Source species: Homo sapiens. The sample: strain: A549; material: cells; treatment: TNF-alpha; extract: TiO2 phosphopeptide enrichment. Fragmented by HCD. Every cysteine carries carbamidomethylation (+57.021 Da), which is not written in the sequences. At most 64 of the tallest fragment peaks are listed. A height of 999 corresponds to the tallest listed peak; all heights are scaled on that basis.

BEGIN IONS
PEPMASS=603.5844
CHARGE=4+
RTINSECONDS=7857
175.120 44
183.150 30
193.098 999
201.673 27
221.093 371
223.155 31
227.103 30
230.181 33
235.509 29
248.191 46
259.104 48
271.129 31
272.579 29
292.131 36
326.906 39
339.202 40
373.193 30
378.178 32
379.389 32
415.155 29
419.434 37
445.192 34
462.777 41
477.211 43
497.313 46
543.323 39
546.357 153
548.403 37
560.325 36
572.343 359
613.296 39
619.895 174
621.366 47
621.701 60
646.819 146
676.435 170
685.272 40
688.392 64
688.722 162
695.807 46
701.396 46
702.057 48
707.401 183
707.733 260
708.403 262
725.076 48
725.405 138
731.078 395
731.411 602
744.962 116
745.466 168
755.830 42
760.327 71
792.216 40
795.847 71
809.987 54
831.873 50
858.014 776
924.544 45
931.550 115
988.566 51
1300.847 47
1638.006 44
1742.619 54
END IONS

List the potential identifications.
GYAGSNFPEHIFPALVGRPIIR (99%)

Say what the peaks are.
y1	175.120
a2	193.098
b2	221.093
int PE	227.103
int GSN	259.104
b3	292.131
y10^2	546.357
y15^3	572.343
y11^2	619.895
y16^3	621.366
y16^3 13C	621.701
y12^2	676.435
y18^3	688.392
y19^3	707.401
y19^3 13C	707.733
y20^3	731.078
y20^3 13C	731.411
y13^2	744.962
y13^2 13C	745.466
y15^2	858.014
y16^2	931.550
y17^2	988.566

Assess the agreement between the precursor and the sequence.
Expected m/z 603.5800; deviation +7.3 ppm.

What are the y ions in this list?
y1, y10, y11, y12, y13, y15, y16, y17, y18, y19 and y20.

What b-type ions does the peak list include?
b2 and b3.